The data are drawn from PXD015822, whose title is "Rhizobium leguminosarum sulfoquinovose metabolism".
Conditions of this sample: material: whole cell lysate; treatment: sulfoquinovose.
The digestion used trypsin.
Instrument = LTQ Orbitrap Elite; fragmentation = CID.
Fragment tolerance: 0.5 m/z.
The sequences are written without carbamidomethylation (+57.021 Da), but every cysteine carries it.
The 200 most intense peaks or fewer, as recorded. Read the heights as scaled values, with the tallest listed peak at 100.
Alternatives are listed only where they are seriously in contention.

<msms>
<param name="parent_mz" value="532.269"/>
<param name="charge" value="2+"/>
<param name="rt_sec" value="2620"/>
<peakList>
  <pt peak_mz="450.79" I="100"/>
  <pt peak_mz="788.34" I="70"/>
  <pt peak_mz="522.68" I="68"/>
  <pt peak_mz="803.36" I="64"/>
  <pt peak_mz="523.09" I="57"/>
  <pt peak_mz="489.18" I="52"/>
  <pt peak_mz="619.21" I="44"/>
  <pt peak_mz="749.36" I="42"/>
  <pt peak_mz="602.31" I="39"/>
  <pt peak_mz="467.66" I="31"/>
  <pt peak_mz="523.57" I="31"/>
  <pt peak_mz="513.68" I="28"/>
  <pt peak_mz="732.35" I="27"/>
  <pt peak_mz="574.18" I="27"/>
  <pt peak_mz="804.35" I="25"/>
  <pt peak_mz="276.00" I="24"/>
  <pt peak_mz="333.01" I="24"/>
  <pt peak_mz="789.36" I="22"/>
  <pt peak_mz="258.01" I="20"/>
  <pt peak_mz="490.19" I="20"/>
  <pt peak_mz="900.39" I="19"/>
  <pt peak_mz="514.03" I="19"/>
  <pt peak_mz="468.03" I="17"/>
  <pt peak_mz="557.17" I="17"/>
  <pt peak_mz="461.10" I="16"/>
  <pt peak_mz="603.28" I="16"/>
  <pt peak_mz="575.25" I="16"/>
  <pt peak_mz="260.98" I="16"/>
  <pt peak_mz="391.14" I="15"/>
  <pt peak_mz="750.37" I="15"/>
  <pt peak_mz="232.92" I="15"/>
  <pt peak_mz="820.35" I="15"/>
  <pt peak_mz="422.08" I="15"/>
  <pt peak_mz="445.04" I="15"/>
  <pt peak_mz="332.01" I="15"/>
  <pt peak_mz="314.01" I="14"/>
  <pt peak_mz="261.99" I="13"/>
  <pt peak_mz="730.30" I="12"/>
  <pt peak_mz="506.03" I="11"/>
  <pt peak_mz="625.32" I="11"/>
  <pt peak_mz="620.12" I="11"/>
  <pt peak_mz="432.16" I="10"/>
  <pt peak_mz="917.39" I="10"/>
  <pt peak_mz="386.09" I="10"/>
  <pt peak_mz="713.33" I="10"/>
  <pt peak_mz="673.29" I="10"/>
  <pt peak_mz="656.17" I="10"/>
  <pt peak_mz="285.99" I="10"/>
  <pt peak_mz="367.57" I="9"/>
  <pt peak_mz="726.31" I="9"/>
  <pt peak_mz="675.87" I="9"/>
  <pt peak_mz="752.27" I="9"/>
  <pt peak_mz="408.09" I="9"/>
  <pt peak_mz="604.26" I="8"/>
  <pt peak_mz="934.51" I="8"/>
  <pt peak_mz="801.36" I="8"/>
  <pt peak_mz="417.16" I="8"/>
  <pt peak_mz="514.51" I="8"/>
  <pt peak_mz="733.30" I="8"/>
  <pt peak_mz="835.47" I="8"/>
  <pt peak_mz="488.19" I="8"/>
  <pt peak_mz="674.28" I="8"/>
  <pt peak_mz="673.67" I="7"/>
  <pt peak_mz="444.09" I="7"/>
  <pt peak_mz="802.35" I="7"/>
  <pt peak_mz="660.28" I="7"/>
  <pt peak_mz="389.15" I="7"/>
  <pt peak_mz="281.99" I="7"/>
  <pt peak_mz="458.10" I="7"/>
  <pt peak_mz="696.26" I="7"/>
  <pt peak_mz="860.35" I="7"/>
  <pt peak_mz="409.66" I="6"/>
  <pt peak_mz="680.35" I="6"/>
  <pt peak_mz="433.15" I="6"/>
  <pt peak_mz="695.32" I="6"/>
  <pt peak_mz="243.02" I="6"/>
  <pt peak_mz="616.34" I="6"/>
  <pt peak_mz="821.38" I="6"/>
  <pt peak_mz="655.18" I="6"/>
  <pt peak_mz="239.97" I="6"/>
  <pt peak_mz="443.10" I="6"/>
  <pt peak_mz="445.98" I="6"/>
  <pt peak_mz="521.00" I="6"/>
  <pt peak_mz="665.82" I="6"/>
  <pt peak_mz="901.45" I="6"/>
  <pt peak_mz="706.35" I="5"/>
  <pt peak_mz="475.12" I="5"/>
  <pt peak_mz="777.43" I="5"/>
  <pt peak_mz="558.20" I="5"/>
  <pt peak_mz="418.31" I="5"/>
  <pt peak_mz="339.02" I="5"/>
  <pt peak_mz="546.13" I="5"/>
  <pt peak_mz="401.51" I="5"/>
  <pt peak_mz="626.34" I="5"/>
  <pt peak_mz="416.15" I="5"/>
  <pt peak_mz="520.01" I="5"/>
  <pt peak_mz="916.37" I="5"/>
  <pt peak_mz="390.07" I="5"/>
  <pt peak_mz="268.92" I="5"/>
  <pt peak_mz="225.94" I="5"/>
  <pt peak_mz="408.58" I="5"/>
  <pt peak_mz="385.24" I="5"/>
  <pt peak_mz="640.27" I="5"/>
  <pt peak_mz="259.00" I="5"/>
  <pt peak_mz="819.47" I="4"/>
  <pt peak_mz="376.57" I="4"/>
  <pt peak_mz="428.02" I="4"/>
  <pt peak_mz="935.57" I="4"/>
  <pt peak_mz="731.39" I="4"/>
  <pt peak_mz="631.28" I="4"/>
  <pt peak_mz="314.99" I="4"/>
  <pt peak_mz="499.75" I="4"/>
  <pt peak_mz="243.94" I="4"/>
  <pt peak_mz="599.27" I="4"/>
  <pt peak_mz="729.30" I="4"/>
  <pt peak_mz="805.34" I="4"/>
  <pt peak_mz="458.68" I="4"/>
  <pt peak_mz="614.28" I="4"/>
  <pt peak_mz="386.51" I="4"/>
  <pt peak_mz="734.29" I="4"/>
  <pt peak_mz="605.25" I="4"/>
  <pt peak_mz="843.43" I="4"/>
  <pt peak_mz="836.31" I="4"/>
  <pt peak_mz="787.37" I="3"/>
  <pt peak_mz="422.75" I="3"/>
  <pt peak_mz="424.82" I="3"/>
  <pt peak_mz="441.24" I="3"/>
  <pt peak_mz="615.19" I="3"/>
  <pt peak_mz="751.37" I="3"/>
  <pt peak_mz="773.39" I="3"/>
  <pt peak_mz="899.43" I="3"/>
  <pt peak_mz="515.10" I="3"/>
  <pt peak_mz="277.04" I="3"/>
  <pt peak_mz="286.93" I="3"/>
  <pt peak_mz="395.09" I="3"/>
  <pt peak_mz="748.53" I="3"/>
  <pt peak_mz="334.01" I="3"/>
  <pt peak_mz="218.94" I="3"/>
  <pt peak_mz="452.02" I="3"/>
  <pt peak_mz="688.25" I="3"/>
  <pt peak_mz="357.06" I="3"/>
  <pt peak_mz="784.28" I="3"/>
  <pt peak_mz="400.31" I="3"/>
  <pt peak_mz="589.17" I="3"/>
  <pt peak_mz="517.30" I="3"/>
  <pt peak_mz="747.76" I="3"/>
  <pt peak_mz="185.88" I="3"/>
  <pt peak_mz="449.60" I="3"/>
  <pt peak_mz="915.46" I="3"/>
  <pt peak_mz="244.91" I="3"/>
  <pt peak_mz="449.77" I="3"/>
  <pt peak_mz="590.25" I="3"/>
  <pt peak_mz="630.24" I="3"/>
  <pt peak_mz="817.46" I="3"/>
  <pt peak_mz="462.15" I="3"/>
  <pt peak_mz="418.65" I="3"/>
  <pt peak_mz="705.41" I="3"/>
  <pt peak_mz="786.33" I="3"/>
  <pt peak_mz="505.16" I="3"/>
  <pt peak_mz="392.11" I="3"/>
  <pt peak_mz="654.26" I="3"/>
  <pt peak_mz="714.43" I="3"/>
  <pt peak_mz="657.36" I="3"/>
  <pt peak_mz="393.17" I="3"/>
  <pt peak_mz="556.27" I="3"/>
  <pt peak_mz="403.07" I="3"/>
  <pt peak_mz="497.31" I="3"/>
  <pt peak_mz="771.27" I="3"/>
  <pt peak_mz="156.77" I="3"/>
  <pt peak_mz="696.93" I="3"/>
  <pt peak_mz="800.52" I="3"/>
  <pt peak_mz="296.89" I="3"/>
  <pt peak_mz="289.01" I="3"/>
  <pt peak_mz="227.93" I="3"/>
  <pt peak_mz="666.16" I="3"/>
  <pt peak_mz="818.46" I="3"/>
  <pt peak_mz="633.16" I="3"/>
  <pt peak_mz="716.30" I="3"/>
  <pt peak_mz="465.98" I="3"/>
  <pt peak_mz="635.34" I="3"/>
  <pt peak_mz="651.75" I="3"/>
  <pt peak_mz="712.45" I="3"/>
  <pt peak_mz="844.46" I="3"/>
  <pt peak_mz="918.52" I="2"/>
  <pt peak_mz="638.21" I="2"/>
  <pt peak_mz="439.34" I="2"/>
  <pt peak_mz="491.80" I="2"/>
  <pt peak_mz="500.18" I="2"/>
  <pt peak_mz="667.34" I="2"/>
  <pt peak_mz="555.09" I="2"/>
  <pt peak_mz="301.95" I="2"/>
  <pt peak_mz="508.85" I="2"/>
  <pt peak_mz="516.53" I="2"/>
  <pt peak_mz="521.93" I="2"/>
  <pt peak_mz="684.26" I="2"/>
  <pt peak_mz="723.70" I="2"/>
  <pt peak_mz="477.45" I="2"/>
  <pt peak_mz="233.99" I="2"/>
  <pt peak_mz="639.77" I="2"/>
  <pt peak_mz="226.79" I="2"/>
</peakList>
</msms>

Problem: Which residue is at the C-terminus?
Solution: That is lysine (K).

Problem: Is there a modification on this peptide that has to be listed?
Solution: None to report.

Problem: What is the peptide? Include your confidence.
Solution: YPAILDDEK
Match confidence: 0.99
Competing matches: none close

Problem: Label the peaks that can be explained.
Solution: b2-H2O 243.02 | b2 260.98 | y2 276.00 | b3-H2O 314.01 | b3 332.01 | y3 391.14 | y3 13C 392.11 | y8++ 450.79 | y4-NH3 489.18 | y4-NH3 13C 490.19 | y4 506.03 | precursor-H2O++ 523.09 | y5 619.21 | y5 13C 620.12 | b6 673.29 | y6 732.35 | y6 13C 733.30 | b7 788.34 | b7 13C 789.36 | y7 803.36 | y7 13C 804.35 | y8 900.39 | y8 13C 901.45 | b8 917.39 | b8 13C 918.52